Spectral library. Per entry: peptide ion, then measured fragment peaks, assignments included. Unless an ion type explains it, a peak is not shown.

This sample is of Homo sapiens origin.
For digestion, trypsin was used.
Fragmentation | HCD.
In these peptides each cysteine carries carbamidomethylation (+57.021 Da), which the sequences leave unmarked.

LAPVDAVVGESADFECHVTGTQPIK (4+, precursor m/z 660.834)
102.055   7 immonium E
157.134   17 a2
159.077   7 internal-SA
185.129   22 b2
187.072   15 internal-DA
286.140   13 internal-VDA
312.156   10 internal-PVD
357.249   12 y3
383.193   19 internal-APVD
385.209   6 internal-VDAV
482.261   33 y9-NH3^2
549.305   5 b6-H2O
567.313   26 b6
570.794   6 y10^2
581.330   14 internal-PVDAVV
635.315   9 y11^2
638.389   8 a7
658.983   11 y18^3
666.383   41 b7
708.849   26 y12^2
744.425   11 y7
766.365   61 y13^2
801.885   45 y14^2
819.399   23 y23^3
845.401   72 y15^2
909.926   19 y16^2
929.429   19 y17-H2O^2
938.433   100 y17^2
978.960   6 y18-H2O^2
987.966   38 y18^2
1130.520   10 y21^2
Est. probability: 99%

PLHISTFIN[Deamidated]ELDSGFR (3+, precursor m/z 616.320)
102.055   20 immonium E
110.072   53 immonium H
120.081   99 immonium F
158.092   9 y1-NH3
175.120   28 y1
183.149   10 a2
201.124   17 internal-IS
211.144   13 b2
217.082   13 internal-N[Deamidated]E-CO
223.155   5 internal-LH-CO
229.119   14 internal-IN[Deamidated]
245.077   22 internal-N[Deamidated]E
251.150   17 internal-LH
316.184   5 b6-H2O^2
322.187   11 y2
348.202   38 b3
362.182   5 y3-NH3
379.206   15 y3
461.287   17 b4
466.241   100 y4
548.319   12 b5
564.242   5 y5-NH3
581.268   96 y5
631.356   20 b6-H2O
649.368   9 b6
694.354   42 y6
778.426   28 b7-H2O
796.439   35 b7
823.389   29 y7
909.515   8 b8
938.426   41 y8
1051.503   9 y9
Est. probability: 90%

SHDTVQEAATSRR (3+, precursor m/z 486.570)
110.072   56 immonium H
112.088   8 immonium R-NH3
158.092   7 y1-NH3
175.119   39 y1
197.104   27 a2
207.088   6 b2-H2O
217.082   3 internal-DT
225.098   100 b2
228.134   3 internal-VQ
253.093   8 internal-HD
322.114   8 b3-H2O
331.219   6 y2
340.125   16 b3
502.273   7 y4-NH3
519.299   6 y4
522.230   7 b5-H2O
559.797   8 y10^2
573.308   5 y5-NH3
617.312   15 y11^2
644.347   6 y6-NH3
661.372   6 y6
773.387   3 y7-NH3
901.448   8 y8-NH3
Est. probability: 90%

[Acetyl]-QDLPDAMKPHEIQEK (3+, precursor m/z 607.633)
110.071   10 immonium H
129.102   40 y1-H2O
130.086   8 y1-NH3
143.082   5 a1
147.112   16 y1
258.144   5 y2-H2O
268.094   9 b2-H2O
269.076   6 b2-NH3
276.157   5 y2
284.124   10 internal-PDA
286.103   20 b2
399.190   5 b3
404.213   5 y3
415.163   4 internal-PDAM
440.723   7 y7^2
474.906   30 y12^3
543.254   7 internal-PDAMK
601.629   12 parent-H2O^3
605.811   17 y10^2
646.335   5 y5
663.329   21 y11^2
711.854   100 y12^2
734.350   5 internal-PHEIQE
768.398   16 y13^2
783.397   5 y6
863.430   4 y7-NH3
880.449   52 y7
Est. probability: 99%

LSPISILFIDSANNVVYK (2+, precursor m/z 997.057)
120.081   10 immonium F
129.103   16 y1-H2O
130.087   15 y1-NH3
136.077   12 immonium Y
147.114   24 y1
173.129   15 a2
183.150   100 internal-PI-CO
201.125   26 b2
211.145   42 internal-PI
229.094   7 internal-NN
233.166   9 internal-LF-CO
235.145   9 internal-VY-CO
261.162   7 internal-LF
263.140   8 internal-VY
280.167   97 b3-H2O
292.168   9 y2-H2O
296.198   50 internal-ISI-H2O
298.177   66 b3
310.178   44 y2
314.209   16 internal-ISI
328.162   12 internal-NNV
393.252   48 b4-H2O
409.244   39 y3
411.263   29 b4
461.278   7 internal-SILF
480.284   27 b5-H2O
498.292   11 b5
508.319   10 y4
524.350   16 internal-PISIL
593.370   23 b6-H2O
611.379   17 b6
622.359   7 y5
671.417   10 internal-PISILF
706.453   11 b7-H2O
736.408   16 y6
807.444   11 y7
894.473   30 y8
1009.501   41 y9
1122.587   27 y10
1269.657   32 y11
1382.741   14 y12
Est. probability: 99%